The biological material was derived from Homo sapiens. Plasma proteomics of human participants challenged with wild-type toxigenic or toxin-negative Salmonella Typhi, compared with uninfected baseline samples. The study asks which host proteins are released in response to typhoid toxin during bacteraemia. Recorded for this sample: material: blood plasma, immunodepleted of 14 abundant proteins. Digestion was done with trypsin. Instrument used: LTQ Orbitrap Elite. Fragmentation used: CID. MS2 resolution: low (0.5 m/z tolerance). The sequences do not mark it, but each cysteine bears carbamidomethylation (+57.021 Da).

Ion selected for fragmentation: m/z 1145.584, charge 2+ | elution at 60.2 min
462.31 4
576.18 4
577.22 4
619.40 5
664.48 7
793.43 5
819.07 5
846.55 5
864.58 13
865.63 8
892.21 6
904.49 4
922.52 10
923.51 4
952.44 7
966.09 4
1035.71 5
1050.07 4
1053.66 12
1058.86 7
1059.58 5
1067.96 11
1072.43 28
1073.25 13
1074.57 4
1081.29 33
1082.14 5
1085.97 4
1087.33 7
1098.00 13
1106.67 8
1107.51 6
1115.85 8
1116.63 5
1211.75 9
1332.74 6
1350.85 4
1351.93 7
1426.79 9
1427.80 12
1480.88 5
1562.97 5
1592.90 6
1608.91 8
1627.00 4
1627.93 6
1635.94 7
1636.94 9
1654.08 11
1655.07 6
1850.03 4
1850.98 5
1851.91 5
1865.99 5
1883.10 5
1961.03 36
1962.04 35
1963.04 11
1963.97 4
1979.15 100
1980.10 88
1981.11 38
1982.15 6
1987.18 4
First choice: EGAIHREELVYELNPLDHR [99%]
PTMs: none; Calculated monoisotopic mass: 2289.1502 Da; Backbone bonds with an ion: 9 of 18; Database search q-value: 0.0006; Precursor neutral mass: 2289.153 Da
Peak identities:
* 1979.15 = b17
* 1980.10 = b17 isotope
* 1961.03 = b17-H2O
* 1962.04 = b17-H2O isotope
* 1081.29 = y18²⁺
* 1072.43 = y18-H2O²⁺
* 864.58 = y7
* 1654.08 = b14
* 922.52 = b8
* 1426.79 = b12
* 1636.94 = b14-NH3
* 1608.91 = y13-H2O
* 865.63 = y7 isotope
* 1106.67 = a10
* 1351.93 = y11-NH3
* 1635.94 = b14-H2O
* 664.48 = b6
* 892.21 = y14²⁺
* 1655.07 = b14 isotope
* 1480.88 = y12-NH3
* 793.43 = b7
* 846.55 = y7-H2O
* 1035.71 = b9
* 1627.00 = y13
* 1350.85 = y11-H2O
* 904.49 = b8-H2O
* 923.51 = b8 isotope